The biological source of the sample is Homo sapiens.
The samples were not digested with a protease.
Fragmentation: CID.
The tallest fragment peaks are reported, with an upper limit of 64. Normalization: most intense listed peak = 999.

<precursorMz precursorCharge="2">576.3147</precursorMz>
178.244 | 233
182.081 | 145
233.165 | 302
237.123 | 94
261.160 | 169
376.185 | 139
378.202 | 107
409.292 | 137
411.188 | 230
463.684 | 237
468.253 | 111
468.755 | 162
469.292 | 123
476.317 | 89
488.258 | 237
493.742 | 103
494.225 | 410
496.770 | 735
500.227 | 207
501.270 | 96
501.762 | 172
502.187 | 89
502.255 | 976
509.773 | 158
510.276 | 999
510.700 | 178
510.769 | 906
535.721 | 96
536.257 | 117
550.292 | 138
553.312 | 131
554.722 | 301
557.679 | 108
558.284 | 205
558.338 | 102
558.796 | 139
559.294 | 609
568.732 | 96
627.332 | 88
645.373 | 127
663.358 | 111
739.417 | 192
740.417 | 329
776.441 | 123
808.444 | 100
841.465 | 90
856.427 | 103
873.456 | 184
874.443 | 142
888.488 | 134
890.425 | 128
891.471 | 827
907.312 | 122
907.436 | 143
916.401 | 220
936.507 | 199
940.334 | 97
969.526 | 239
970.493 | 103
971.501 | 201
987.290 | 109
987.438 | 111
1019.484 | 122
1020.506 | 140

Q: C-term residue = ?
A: Leucine or isoleucine, symbol L/I.

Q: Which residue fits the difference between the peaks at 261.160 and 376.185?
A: The spacing comes out at 115.025. That corresponds to aspartate (D), residue mass 115.027.

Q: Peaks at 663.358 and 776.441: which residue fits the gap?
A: The gap amounts to 113.083; the matching residue is leucine or isoleucine (L/I) at residue mass 113.084.

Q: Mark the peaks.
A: y5 663.358 | y6 +L 776.441 | y7 +D 891.471 | b2 +FL 261.160 | b3 +D 376.185 | b5 +LR 645.373 | b7 +NN 873.456 | b8 2+ +F 510.769 | y7-NH3 874.443 | b7-NH3 856.427 | b8-H2O 2+ 501.762 | b8-NH3 2+ 502.255 | a2 233.165

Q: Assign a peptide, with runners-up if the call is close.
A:
1. FLDLRNNFL, 0.99

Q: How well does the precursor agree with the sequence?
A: The calculated m/z equals 576.3140; accordingly, the error equals +1.2 ppm.